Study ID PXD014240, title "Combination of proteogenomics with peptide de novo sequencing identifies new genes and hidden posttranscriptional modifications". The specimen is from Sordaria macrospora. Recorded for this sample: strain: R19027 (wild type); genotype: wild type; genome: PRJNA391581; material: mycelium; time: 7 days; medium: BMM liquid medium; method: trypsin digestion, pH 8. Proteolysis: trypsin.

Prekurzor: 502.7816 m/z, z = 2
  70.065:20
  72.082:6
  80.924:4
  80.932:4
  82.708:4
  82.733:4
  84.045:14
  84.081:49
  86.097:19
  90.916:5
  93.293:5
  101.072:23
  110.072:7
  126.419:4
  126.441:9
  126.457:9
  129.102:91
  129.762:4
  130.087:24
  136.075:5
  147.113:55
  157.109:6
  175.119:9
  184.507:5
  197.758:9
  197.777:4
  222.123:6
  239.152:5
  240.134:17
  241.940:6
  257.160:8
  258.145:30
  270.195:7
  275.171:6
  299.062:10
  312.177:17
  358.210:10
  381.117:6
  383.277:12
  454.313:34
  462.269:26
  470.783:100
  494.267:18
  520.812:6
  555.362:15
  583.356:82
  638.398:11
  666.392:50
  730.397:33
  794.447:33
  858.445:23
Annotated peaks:
- 147.113: y1 +K
- 275.171: y2 +Q
- 270.195: b2 +RL
- 383.277: b3 +L
- 454.313: b4 +A
- 583.356: b5 +E
- 730.397: b6 +M(+15.99)
- 858.445: b7 +Q
- 129.102: y1-H2O
- 130.087: y1-NH3
- 257.160: y2-H2O
- 258.145: y2-NH3
- 358.210: y3-CH4SO
- 666.392: b6-CH4SO
- 794.447: b7-CH4SO
- 555.362: a5
- 470.783: prec-CH4SO²⁺
- 494.267: prec-NH3²⁺
- 84.045: E-H2O immonium
- 84.081: K-NH3 immonium
- 86.097: L/I immonium
- 101.072: Q immonium
Call: RLLAEM(+15.99)QK
Probability: 0.99
Competing matches: none in contention
Formula: C42H77N13O13S; Calculated mass: 1003.5485 Da; Share of listed intensity explained: 76%; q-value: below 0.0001; Neutral mass: 1003.549 Da